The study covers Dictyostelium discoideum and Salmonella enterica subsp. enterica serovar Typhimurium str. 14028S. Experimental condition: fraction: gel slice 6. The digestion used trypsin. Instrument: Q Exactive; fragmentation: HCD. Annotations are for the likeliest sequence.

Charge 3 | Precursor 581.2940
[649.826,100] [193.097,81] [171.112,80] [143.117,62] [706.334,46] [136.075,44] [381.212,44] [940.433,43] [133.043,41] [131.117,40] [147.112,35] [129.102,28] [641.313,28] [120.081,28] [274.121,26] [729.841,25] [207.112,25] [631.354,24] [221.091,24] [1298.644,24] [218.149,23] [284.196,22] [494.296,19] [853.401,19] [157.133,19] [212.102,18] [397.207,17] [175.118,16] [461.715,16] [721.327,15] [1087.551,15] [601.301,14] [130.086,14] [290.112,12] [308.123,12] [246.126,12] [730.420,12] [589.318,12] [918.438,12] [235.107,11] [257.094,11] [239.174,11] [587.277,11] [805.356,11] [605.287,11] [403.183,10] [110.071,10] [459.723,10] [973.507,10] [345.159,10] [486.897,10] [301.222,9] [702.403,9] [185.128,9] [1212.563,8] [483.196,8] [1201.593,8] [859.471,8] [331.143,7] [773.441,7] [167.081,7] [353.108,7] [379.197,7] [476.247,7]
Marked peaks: 147.11 is y1 +K, 218.15 is y2 +A, 381.21 is y3 +Y, 494.30 is y4 +I, 631.35 is y5 +H, 730.42 is y6 +V, 859.47 is y7 +E, 973.51 is y8 +N, 1087.55 is y9 +N, 1201.59 is y10 +N, 601.30 is y10^2, 1298.64 is y11 +P, 649.83 is y11^2, 729.84 is y12^2 +C[Carbamidomethyl], 486.90 is y12^3, 171.11 is b2 +VA, 284.20 is b3 +L, 129.10 is y1-H2O, 130.09 is y1-NH3, 641.31 is y11-NH3^2, 721.33 is y12-NH3^2, 143.12 is a2, 157.13 is int(AL-CO), 185.13 is int(AL), 207.11 is int(YA-CO), 212.10 is int(PN), 235.11 is int(YA), 246.13 is int(LC[Carbamidomethyl]-CO), 274.12 is int(LC[Carbamidomethyl]), 345.16 is int(ALC[Carbamidomethyl]), 110.07 is immonium H, 133.04 is immonium C(cam), 136.08 is immonium Y
Candidate: VALC[Carbamidomethyl]PNNNEVHIYAK
Probability correct: 99%
Mods: carbamidomethylation on C4
Calculated monoisotopic mass: 1740.8617 Da
Explained intensity: 61%
Bonds covered: 13 of 14
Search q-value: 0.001
Organism: Dictyostelium discoideum